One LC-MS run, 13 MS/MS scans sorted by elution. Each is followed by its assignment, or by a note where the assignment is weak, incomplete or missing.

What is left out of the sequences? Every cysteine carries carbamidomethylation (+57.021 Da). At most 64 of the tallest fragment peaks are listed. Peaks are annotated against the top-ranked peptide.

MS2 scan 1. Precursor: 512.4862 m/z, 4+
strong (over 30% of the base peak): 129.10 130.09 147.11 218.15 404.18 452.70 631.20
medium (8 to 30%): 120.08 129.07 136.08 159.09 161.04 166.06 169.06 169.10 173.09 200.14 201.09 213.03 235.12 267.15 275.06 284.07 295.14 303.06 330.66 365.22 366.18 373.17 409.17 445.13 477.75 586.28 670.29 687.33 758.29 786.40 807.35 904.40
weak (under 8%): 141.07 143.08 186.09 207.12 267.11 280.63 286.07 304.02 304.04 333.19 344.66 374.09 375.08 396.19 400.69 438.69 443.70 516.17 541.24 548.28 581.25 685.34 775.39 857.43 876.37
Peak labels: 147.11 (y1); 333.19 (y2); 548.28 (y4); 685.34 (y5); 786.40 (y6); 586.28 (y10^2+); 186.09 (b2); 344.66 (b6^2+); 373.17 (b7^2+); 876.37 (b8); 438.69 (b8^2+); 807.35 (b15^2+); 129.10 (y1-H2O); 130.09 (y1-NH3); 169.06 (b2-NH3); 159.09 (immonium W)
Top hit: GQHEVHGMP(ox)SANTHNTWK (60%); or GQHEVHGM(ox)PSANTHNTWK (35%)
Positional isomers that this scan does not fully resolve.
Protein: Stromal cell-derived factor 2-like protein 1 (SDF2L1, Q9HCN8)

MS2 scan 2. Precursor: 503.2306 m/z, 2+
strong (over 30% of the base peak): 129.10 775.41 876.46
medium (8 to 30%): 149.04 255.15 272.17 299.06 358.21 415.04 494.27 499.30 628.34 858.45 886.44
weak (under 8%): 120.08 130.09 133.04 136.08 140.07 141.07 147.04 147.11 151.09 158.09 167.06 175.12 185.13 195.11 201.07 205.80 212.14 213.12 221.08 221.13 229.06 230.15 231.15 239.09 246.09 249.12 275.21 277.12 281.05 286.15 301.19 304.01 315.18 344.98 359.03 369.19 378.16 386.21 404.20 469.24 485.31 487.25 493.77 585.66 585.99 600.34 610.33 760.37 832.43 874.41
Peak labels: 147.11 (y1); 301.19 (y3); 358.21 (y4); 487.25 (y5); 600.34 (y6); 760.37 (y7); 874.41 (y8); 246.09 (b2); 129.10 (y1-H2O); 130.09 (y1-NH3); 469.24 (y5-H2O); 229.06 (b2-NH3); 133.04 (immonium C(cam))
Top hit: MNCLEGPGK (90%)
Protein: Protein PAT1 homolog 2 (PATL2, C9JE40)

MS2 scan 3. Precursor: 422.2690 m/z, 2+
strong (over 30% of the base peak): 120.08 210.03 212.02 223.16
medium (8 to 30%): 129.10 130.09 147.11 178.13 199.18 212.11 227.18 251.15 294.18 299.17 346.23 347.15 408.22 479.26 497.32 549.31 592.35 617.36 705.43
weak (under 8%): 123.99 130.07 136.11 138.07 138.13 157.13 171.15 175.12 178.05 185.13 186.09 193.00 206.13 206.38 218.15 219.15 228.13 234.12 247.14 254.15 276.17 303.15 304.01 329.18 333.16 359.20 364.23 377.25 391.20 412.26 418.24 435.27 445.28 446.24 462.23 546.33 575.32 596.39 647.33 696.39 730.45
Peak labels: 147.11 (y1); 218.15 (y2); 445.28 (y4); 546.33 (y5); 617.36 (y6); 730.45 (y7); 227.18 (b2); 129.10 (y1-H2O); 130.09 (y1-NH3); 329.18 (y3-NH3); 199.18 (a2)
Top hit: LIATVQAK (90%)
Protein: Serine/threonine-protein kinase 31 (STK31, Q9BXU1)

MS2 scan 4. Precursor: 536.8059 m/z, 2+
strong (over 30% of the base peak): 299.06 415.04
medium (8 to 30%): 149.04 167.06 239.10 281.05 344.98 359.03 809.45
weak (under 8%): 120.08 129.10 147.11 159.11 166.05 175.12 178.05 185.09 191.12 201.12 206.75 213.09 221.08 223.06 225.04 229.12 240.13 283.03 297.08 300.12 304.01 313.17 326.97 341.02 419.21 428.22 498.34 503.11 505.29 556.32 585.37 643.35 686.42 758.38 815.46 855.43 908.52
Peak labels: 175.12 (y1); 498.34 (y4); 585.37 (y5); 686.42 (y6); 815.46 (y7); 240.13 (b3-H2O)
Top hit: ASVETSPLLR (90%)
Protein: Diphosphomevalonate decarboxylase (MVD, P53602)
Further peaks fit a co-eluting peptide: AFPDSPGLNR, charge 2, m/z 537.27; its peaks: 556.32 (y5); 643.35 (y6); 758.38 (y7); 855.43 (y8)

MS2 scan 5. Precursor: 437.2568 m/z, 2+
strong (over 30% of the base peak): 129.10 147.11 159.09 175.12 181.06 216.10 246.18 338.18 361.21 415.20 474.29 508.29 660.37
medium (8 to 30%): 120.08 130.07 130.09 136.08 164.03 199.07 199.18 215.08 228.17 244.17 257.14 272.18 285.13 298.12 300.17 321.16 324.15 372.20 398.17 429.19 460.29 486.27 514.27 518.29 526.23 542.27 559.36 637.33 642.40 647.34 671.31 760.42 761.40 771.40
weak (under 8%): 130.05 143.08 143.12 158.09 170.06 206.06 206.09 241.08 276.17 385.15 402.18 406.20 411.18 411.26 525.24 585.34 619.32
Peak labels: 147.11 (y1); 246.18 (y2); 361.21 (y3); 228.17 (b2); 129.10 (y1-H2O); 130.09 (y1-NH3)
Top hit: KVDLGDVK (50%); or LLELETR (25%)
Another sequence also explains some of the peaks.

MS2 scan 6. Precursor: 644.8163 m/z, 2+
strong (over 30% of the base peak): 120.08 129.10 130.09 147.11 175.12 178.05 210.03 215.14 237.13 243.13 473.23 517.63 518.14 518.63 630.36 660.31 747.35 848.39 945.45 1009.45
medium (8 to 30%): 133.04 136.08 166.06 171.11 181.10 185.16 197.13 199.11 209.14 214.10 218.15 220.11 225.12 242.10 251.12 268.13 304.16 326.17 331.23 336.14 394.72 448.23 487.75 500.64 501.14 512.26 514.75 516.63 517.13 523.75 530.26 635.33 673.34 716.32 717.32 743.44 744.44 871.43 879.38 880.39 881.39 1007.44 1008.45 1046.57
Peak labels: 175.12 (y1); 448.23 (y3); 660.31 (y5); 747.35 (y6); 848.39 (y7); 945.45 (y8); 473.23 (y8^2+); 523.75 (y9^2+); 243.13 (b2); 514.75 (y9-H2O^2+); 225.12 (b2-H2O); 326.17 (b3-H2O); 215.14 (a2); 133.04 (immonium C(cam))
Top hit: ELTPTSPDCLR (99%)
Protein: Piwi-like protein 3 (PIWIL3, Q7Z3Z3)

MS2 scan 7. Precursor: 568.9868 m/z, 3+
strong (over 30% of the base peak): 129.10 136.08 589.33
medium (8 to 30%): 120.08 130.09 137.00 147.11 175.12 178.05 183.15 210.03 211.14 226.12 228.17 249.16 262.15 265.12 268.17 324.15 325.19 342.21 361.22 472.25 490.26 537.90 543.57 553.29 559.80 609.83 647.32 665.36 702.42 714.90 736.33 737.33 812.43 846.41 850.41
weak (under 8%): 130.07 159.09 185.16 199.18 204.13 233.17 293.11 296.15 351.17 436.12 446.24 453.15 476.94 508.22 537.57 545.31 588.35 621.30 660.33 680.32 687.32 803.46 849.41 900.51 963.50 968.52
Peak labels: 147.11 (y1); 204.13 (y2); 968.52 (y9); 553.29 (y10^2+); 609.83 (y11^2+); 714.90 (y13^2+); 476.94 (y13^3+); 129.10 (y1-H2O); 130.09 (y1-NH3); 249.16 (a2); 136.08 (immonium Y)
Top hit: LYPLIHDVHTQLAGK (90%)
Protein: Polyadenylate-binding protein 1-like (PABPC1L, Q4VXU2)
Further peaks fit a co-eluting peptide: YEWDVAEAR, charge 2, m/z 569.76; its peaks: 175.12 (y1); 293.11 (b2); 446.24 (y4); 545.31 (y5); 660.33 (y6); 846.41 (y7)

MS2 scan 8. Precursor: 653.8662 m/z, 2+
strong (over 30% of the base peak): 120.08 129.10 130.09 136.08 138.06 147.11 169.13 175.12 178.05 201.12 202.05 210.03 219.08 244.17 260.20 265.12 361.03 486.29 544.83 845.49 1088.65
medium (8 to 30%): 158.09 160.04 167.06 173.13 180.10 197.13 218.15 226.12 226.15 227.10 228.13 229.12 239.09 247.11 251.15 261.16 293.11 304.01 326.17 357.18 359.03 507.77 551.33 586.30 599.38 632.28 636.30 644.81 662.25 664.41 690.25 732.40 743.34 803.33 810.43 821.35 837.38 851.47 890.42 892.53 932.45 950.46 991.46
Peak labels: 147.11 (y1); 244.17 (y2); 551.33 (y5); 664.41 (y6); 892.53 (y8); 1088.65 (y10); 544.83 (y10^2+); 219.08 (b2); 129.10 (y1-H2O); 130.09 (y1-NH3); 226.15 (y2-H2O)
Top hit: AM(ox)PVEVLGHLPK (99%)
Protein: KH domain-containing protein 3 (KHDC3L, Q587J8)

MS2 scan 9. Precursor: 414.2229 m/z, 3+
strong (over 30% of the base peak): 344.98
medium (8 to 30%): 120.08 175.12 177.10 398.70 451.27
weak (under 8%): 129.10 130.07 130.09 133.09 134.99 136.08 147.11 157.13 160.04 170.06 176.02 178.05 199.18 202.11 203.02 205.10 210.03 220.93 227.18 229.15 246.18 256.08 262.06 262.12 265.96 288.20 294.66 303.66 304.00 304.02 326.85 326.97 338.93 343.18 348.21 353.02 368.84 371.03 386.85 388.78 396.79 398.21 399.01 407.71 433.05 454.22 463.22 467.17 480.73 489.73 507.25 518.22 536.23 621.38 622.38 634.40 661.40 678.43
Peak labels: 175.12 (y1); 288.20 (y2); 661.40 (y5); 205.10 (b2); 177.10 (a2); 120.08 (immonium F); 136.08 (immonium Y)
Top hit: GFSCKPYLIR (90%)
Protein: Zinc finger protein 589 (ZNF589, Q86UQ0)

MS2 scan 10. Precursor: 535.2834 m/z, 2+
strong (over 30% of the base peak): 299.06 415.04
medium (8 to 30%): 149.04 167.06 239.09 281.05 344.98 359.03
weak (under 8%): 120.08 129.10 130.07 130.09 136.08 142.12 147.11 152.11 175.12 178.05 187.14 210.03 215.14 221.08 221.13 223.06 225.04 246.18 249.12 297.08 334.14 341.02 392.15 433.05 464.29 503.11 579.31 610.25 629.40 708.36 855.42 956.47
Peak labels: 147.11 (y1); 246.18 (y2); 464.29 (y4); 579.31 (y5); 708.36 (y6); 855.42 (y7); 956.47 (y8); 215.14 (b2); 129.10 (y1-H2O); 130.09 (y1-NH3); 187.14 (a2); 120.08 (immonium F)
Top hit: LTFEDFAVK (90%)
Protein: Ovochymase-1 (OVCH1, Q7RTY7)

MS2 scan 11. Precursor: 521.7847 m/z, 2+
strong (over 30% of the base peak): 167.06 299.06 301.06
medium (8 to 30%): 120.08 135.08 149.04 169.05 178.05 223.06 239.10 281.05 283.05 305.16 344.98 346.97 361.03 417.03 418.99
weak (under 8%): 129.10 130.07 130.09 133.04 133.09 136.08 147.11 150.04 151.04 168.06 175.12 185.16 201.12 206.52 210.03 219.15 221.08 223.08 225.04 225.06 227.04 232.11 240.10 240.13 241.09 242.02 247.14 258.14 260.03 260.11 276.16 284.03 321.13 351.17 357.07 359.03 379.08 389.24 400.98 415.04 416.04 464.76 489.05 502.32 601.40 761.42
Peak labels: 147.11 (y1); 276.16 (y2); 389.24 (y3); 502.32 (y4); 601.40 (y5); 761.42 (y6); 129.10 (y1-H2O); 130.09 (y1-NH3); 258.14 (y2-H2O); 133.04 (immonium C(cam))
Top hit: (pyro)-QAVCVLIEK (90%)
Protein: Tubulin-specific chaperone D (TBCD, Q9BTW9)

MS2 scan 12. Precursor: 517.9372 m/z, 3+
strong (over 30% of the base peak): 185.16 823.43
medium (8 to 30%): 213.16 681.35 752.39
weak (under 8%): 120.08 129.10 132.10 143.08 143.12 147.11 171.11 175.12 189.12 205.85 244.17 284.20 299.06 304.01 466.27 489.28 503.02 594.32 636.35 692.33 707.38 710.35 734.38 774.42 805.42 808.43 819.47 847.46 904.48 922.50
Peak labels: 175.12 (y1); 489.28 (y4); 636.35 (y5); 707.38 (y6); 808.43 (y7); 120.08 (immonium F)
Top hit: LTACQVATAFNLSR (90%)
Protein: Probable bifunctional dTTP/UTP pyrophosphatase/methyltransferase protein (ASMTL, O95671)

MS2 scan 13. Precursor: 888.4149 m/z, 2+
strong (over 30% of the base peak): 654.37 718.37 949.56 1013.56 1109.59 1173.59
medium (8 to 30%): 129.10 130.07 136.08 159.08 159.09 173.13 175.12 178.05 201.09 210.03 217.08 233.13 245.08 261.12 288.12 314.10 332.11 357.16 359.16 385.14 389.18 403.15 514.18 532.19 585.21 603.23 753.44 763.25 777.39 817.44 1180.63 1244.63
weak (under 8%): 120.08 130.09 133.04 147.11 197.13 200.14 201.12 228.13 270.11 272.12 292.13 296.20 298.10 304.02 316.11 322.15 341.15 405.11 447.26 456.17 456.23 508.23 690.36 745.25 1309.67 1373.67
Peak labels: 175.12 (y1); 322.15 (y2); 508.23 (y3); 718.37 (y5); 817.44 (y6); 1013.56 (y8); 1173.59 (y9); 1244.63 (y10); 1373.67 (y11); 245.08 (b2); 332.11 (b3); 403.15 (b4); 532.19 (b5); 603.23 (b6); 763.25 (b7); 654.37 (y5-CH4SO); 753.44 (y6-CH4SO); 949.56 (y8-CH4SO); 1109.59 (y9-CH4SO); 1180.63 (y10-CH4SO); 1309.67 (y11-CH4SO); 314.10 (b3-H2O); 385.14 (b4-H2O); 514.18 (b5-H2O); 585.21 (b6-H2O); 745.25 (b7-H2O); 217.08 (a2); 159.08 (internal-SA); 197.13 (internal-PV); 201.09 (internal-AE); 270.11 (internal-ESA-H2O); 272.12 (internal-AEA); 288.12 (internal-ESA); 296.20 (internal-PVV); 357.16 (internal-CPV); 359.16 (internal-SAEA); 456.23 (internal-CPVV); 133.04 (immonium C(cam)); 159.09 (immonium W)
Top hit: DESAEACPVVPLWM(ox)R (99%)
Protein: NACHT, LRR and PYD domains-containing protein 5 (NLRP5, P59047)

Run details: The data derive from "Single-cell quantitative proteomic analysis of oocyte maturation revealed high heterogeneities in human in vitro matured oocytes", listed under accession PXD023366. Source species: Homo sapiens. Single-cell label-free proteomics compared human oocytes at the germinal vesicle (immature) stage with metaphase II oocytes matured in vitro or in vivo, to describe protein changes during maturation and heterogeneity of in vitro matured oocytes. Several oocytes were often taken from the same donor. Single oocytes lysed in RapiGest, reduced with DTT, alkylated with iodoacetamide, digested with trypsin, desalted on StageTips; label-free LC-MS/MS on a Q Exactive HF. The sample: material: oocyte (single cell); time: germinal vesicle stage; treatment: none (immature). Enzyme: trypsin. The spectra come from Q Exactive HF, and fragmentation was by HCD.